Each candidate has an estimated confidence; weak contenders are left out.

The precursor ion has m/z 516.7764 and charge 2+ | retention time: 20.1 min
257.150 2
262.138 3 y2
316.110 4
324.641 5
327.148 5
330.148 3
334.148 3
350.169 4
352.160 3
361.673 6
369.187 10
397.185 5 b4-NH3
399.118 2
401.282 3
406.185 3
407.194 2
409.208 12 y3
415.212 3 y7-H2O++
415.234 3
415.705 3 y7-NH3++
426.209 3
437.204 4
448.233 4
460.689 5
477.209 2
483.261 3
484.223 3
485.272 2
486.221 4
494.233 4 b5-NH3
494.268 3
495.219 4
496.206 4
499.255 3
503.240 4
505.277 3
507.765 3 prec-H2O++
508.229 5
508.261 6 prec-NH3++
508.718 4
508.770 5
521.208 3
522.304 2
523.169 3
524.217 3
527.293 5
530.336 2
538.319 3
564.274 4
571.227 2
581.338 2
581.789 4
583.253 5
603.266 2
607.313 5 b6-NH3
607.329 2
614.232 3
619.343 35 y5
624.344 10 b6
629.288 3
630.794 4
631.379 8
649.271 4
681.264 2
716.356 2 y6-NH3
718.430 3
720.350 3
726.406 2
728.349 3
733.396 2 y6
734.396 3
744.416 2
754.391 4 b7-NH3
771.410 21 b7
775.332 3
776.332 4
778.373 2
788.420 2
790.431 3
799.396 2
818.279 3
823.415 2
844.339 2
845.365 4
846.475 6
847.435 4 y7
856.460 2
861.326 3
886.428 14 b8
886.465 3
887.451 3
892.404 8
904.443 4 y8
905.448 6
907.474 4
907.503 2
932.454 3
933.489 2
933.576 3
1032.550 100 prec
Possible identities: {"KGNNPLFDK": 0.99}
Chemical formula: C46H73N13O14
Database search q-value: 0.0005
Residues the ladder does not order: P5-L6

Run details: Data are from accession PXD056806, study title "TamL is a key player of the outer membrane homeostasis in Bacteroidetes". The sample was obtained from Flavobacterium johnsoniae. Sample details: medium: CYE medium. Cleavage enzyme: trypsin. Run on timsTOF Pro.